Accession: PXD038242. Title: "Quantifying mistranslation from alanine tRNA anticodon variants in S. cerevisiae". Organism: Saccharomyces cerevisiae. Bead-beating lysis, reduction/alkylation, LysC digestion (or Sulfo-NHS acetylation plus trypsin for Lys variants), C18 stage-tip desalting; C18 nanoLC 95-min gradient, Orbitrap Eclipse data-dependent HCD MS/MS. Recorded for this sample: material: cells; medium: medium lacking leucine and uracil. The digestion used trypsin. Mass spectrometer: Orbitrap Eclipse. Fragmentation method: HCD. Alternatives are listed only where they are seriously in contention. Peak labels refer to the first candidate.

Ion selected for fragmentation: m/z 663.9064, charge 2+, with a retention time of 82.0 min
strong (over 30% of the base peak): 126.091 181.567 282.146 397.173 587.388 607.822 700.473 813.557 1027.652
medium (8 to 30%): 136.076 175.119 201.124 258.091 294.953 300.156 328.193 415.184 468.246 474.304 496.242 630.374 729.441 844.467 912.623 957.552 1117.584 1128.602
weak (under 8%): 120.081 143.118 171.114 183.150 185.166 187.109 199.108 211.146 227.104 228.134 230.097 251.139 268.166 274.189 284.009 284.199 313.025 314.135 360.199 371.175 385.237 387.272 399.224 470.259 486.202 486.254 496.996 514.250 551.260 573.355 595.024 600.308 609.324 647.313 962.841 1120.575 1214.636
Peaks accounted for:
immonium K(ac)-NH3	126.091
immonium K(ac)	143.118
y_1	175.119
int. LS	201.124
y_2	274.189
b_2-H2O	282.146
b_2	300.156
y_3	387.272
b_3-H2O	397.173
b_3	415.184
y_4	474.304
a_4	486.254
b_4-H2O	496.242
b_4	514.250
y_5	587.388
b_5-H2O	609.324
y_6	700.473
y_7	813.557
y_8	912.623
y_9	1027.652
Peptide: EK[Acetyl]DVIILSLVR
ID confidence: almost certain
Calculated mass: 1325.7919 Da; Mass error: +4.8 ppm; Intensity explained: 53%; Cleavages seen: 9 of 10; Protein: DNA polymerase alpha-associated DNA helicase A (HCS1, P34243); Position in protein: 607-617; Protein's organism: Saccharomyces cerevisiae; Order not shown by the fragments: E1-K2